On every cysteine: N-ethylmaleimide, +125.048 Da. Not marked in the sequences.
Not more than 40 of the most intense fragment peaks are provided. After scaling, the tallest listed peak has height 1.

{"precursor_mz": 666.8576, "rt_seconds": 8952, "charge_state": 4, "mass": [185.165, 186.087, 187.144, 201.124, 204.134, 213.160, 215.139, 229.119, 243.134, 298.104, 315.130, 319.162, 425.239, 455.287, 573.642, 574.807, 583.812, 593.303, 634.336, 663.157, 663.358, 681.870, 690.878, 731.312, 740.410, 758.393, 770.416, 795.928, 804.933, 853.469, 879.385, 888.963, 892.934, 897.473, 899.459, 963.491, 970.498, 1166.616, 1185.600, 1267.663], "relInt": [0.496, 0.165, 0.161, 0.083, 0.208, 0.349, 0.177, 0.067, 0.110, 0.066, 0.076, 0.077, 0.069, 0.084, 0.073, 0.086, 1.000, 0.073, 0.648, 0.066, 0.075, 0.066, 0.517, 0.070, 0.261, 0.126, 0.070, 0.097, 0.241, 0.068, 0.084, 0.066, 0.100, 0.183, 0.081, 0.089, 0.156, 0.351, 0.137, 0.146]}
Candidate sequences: {"LVLESESLGQEVITPVAESHKVDGK": "firm"}
Mods: none
Calculated mass: 2663.4018 Da
Share of listed intensity explained: 89%
Measured neutral mass: 2663.401 Da
Peak assignments:
a2: 185.165
internal GQ: 186.087
internal IT-CO: 187.144
internal SL: 201.124
y2: 204.134
b2: 213.160
internal IT: 215.139
internal EV: 229.119
internal LE: 243.134
internal GQE: 315.130
y3: 319.162
b4: 455.287
y11-H2O 2+: 574.807
y11 2+: 583.812
y12 2+: 634.336
y13-H2O 2+: 681.870
y13 2+: 690.878
y14 2+: 740.410
b7: 758.393
y7: 770.416
y15-H2O 2+: 795.928
y15 2+: 804.933
b8-H2O: 853.469
y17-NH3 2+: 888.963
y17 2+: 897.473
y8: 899.459
y9: 970.498
y11: 1166.616
b11: 1185.600
y12: 1267.663

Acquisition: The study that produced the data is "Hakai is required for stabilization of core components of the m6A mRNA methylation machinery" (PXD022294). The sample is from Drosophila melanogaster. The sample: strain: S2R+; material: cells; genotype: control knockdown (lacZ dsRNA). Digestion protease: trypsin. Run on Q Exactive Plus, fragmented with HCD.